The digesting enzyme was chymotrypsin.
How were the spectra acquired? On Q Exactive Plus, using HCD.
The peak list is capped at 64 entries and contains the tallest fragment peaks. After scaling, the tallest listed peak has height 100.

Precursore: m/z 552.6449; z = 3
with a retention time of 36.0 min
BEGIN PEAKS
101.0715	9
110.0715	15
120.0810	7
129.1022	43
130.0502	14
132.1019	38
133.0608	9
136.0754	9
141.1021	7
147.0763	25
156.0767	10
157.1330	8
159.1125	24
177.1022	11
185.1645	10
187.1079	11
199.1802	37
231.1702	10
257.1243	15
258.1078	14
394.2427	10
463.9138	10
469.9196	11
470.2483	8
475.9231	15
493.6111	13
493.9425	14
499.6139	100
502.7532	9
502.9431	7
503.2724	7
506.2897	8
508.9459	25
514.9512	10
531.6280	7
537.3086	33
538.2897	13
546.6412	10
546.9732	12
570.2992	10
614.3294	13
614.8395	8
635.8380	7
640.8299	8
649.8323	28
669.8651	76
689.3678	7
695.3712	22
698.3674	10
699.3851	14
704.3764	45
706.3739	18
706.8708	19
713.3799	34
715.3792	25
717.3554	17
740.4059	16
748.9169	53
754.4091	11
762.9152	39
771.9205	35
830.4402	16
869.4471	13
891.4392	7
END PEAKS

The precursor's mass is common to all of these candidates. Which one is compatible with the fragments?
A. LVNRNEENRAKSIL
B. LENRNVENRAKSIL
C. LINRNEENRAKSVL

C
Compare the matched b and y ions: 4 for A, 4 for B and 11 for C.

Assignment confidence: 99%
Assigned peaks: 132.1019 [y_1]; 159.1125 [internal SV-CO]; 187.1079 [internal SV]; 199.1802 [a_2]; 231.1702 [y_2]; 394.2427 [y_7++]; 514.9512 [y_13+++]; 546.6412 [p-H2O+++]; 546.9732 [p-NH3+++]; 570.2992 [b_9++]; 669.8651 [b_11++]; 704.3764 [b_12-H2O++]; 706.3739 [y_12-H2O++]; 706.8708 [y_12-NH3++]; 713.3799 [b_12++]; 715.3792 [y_12++]; 740.4059 [b_6]; 754.4091 [b_13-NH3++]; 762.9152 [b_13++]; 771.9205 [y_13++]; 869.4471 [b_7]